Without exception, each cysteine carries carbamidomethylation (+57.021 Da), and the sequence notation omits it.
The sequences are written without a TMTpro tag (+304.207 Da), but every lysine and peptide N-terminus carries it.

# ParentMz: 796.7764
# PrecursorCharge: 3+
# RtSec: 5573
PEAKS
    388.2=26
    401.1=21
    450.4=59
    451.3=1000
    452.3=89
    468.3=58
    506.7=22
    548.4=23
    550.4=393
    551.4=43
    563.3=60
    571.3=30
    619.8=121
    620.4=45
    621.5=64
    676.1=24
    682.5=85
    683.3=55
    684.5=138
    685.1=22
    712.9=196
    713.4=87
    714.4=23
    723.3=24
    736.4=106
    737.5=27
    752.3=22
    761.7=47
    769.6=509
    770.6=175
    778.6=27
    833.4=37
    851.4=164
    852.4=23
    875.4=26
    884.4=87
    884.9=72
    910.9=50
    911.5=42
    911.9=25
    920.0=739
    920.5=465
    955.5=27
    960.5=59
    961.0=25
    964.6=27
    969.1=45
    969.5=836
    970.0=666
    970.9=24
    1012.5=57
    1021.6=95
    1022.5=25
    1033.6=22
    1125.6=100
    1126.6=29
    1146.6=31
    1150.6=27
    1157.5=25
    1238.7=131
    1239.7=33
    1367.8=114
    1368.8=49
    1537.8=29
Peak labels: {"451.3": "y1", "452.3": "y1 iso1", "468.3": "b1", "550.4": "y2", "563.3": "b8^2", "619.8": "b9^2", "621.5": "y3", "682.5": "b3", "684.5": "b10^2", "712.9": "b11^2", "736.4": "y4", "737.5": "y4 iso1", "769.6": "b12^2", "833.4": "y5-H2O", "851.4": "y5", "852.4": "y5 iso1", "875.4": "b14-H2O^2", "884.4": "b14^2", "920.0": "b15^2", "964.6": "y6", "969.5": "b16^2", "1012.5": "b7", "1021.6": "y7", "1022.5": "y7 iso1", "1125.6": "b8", "1126.6": "b8 iso1", "1150.6": "y8", "1238.7": "b9", "1239.7": "b9 iso1", "1367.8": "b10", "1368.8": "b10 iso1", "1537.8": "b12"}
Candidate: YTIGSGELLEGIDDAVK - secure, 99%
Chemical formula: C94[13C]14H176N20[15N]4O35 | Intensity explained: 70% | Bond coverage: 12 of 16 | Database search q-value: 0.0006 | Source protein: Trigger factor (tig, A0A291Q7S0) | Measured neutral mass: 2387.307 Da

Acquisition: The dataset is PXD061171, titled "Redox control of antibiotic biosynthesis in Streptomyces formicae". The sample derives from Streptomyces formicae. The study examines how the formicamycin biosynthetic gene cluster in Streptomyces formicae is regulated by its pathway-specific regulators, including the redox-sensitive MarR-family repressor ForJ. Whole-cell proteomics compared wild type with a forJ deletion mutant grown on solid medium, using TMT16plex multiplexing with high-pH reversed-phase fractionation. Experimental condition: material: whole-cell biomass; medium: SFM agar; time: 5 days growth. Digestion protease: trypsin. The instrument was Orbitrap Eclipse, and the fragmentation method was CID. MS2 resolution: low (0.5 m/z tolerance).